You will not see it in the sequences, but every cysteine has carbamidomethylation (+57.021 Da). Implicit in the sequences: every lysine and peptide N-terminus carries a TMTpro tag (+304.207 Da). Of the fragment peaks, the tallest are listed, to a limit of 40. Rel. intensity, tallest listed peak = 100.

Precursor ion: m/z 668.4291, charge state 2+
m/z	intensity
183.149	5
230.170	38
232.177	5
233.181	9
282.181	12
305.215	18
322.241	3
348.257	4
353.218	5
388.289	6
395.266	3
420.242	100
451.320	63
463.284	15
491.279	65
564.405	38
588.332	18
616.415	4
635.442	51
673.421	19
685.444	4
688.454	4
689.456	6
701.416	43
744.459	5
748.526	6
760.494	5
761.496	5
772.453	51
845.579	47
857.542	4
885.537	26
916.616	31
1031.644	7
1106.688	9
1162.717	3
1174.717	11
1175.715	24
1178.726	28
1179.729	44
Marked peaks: y1 451.320, y2 564.405, y3 635.442, y4 748.526, y5 845.579, y6 916.616, b1 420.242, b2 491.279, b3 588.332, b4 701.416, b5 772.453, b6 885.537, a2 463.284, a4 673.421, a5 744.459, a6 857.542, int API 282.181, int APIA 353.218, int PIAL 395.266, cleaved tag 305.215
Candidates:
  DAPIALK [high]
Modified residues: only the fixed ones; Elemental formula: C49[13C]14H108N10[15N]4O16; Calculated mass: 1334.8419 Da; Share of listed intensity explained: 73%; Backbone bonds with an ion: 6 of 6; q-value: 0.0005; Species: Homo sapiens

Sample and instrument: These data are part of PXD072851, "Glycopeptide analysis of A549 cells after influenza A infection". The sample: organism: Homo sapiens; influenza A virus; strain: A549; material: cells; fraction: F13. Cleavage enzyme: trypsin. Method used for fragmentation: HCD.